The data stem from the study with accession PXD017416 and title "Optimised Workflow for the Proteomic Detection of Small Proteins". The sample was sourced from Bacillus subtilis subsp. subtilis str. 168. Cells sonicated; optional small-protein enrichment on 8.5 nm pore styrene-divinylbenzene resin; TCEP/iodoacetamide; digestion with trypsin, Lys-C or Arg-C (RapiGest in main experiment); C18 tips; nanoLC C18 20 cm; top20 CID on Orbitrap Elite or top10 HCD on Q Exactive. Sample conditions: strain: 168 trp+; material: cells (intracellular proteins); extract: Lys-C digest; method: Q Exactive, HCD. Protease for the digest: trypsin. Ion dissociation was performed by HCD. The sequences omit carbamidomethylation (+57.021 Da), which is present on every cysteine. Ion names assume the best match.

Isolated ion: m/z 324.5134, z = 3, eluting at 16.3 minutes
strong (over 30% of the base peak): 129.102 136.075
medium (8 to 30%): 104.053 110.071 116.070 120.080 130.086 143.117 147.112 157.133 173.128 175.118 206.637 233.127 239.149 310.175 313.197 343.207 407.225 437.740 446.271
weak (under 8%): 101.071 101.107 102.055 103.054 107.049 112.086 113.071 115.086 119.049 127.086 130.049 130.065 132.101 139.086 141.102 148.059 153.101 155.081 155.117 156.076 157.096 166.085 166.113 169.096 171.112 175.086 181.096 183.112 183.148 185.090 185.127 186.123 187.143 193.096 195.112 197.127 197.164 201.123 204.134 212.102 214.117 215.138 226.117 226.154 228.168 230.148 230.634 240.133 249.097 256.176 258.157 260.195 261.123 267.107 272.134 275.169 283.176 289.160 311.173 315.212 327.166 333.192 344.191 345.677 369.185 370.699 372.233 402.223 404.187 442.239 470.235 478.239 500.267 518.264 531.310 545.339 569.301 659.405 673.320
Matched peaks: imm. E at 102.055; imm. R-NH3 at 112.086; a(2) at 141.102; y(2)++ at 166.113; b(2) at 169.096; y(1) at 175.118; y(3)++ at 230.634; y(5)++ at 345.677; y(6)++ at 402.223; y(7)++ at 437.740; y(5)-NH3 at 673.320
First choice: PALTEERR (medium)